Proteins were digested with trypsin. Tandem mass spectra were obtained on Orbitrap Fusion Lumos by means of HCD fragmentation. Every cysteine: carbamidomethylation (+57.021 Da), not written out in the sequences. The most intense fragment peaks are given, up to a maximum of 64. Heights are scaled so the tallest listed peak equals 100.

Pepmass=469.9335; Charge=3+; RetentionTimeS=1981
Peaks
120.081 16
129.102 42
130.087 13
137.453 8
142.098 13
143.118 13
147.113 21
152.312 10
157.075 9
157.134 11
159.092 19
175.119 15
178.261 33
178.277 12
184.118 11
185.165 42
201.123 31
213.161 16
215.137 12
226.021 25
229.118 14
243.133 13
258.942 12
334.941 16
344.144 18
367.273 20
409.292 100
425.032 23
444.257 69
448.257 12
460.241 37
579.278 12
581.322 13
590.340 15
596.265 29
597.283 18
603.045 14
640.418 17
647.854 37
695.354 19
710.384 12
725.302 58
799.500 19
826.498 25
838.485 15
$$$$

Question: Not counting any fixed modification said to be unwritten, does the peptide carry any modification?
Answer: No, none.

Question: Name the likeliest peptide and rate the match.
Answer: IDDLIKLHPESK
Match probability: 0.99

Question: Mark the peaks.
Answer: 129.10 (y1-H2O+) | 130.09 (y1-NH3+) | 147.11 (y1+) | 201.12 (a2+) | 229.12 (b2+) | 344.14 (b3+) | 460.24 (y4+) | 590.34 (y10++) | 647.85 (y11++) | 710.38 (y6+) | 838.49 (y7+)

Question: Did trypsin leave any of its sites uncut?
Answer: The count is 1, after K6.